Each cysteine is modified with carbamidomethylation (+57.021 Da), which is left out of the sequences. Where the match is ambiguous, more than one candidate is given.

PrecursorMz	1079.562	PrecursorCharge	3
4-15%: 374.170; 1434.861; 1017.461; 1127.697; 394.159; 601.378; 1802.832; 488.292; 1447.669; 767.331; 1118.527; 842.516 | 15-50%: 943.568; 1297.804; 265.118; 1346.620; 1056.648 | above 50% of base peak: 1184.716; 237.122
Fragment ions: 488.292: y4; 601.378: y5 +L; 842.516: y7 +QL; 943.568: y8 +T; 1056.648: y9 +I; 1127.697: y10 +A; 1184.716: y11 +G; 1297.804: y12 +L; 1434.861: y13 +H; 265.118: b2 +TY; 394.159: b3 +E; 767.331: b6 +PFE; 1017.461: b8 +HL; 1118.527: b9 +T; 1346.620: b11 +ID; 1447.669: b12 +T; 1802.832: b15 +PEE; 237.122: a2; 374.170: internal EPF
Likeliest peptide: TYEPFEHLTIDTPEEHLGAITQLLANRK
Reliability: 99%
PTMs: none
Monoisotopic mass: 3235.6513 Da
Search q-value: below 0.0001
Observed mass: 3235.664 Da

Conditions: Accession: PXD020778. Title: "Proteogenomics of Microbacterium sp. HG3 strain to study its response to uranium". organism=Microbacterium sp. Proteins were separated by SDS-PAGE, gel bands were excised and digested with trypsin, and peptides were analysed by nanoLC-MS/MS with a 180-min gradient on a Q Exactive HF. Sample details: strain: HG3. The proteins were cleaved with trypsin. Tandem mass spectra were obtained on Q Exactive HF.